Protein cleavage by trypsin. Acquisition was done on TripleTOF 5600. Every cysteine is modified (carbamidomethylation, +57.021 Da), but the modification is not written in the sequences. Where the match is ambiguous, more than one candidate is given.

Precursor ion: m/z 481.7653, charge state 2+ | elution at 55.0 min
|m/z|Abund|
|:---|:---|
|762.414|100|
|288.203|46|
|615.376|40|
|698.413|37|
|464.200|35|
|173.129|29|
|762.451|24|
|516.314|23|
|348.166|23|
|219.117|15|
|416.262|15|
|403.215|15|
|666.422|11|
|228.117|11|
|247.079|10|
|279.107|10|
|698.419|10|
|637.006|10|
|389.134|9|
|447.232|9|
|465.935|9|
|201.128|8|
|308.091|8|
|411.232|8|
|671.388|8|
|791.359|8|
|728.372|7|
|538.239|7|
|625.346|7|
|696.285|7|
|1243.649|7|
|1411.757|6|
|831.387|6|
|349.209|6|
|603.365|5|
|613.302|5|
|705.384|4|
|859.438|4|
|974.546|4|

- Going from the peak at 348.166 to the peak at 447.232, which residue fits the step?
  Measured gap 99.066 versus residue mass 99.068: a match to valine (V).

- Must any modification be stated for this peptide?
  Yes. Modification(s): oxidation on M3.

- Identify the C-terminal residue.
  Residue: arginine (R).

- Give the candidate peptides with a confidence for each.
  SIM[Oxidation]VIDLR
How sure: good

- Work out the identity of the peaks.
  y2 (288.203), y4 (516.314), y5 (615.376), y6 (762.414), b3 (348.166), b4 (447.232), y6-64 (698.419), a2 (173.129)

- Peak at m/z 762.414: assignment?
  At m/z 762.414 the ion is y6, which denotes the last 6 residues (MVIDLR), charge 1+.

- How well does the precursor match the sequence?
  The error is -11.0 ppm relative to the theoretical m/z of 481.7706.

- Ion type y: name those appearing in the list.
  y2, y4, y5 and y6.

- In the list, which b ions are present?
  b3 and b4.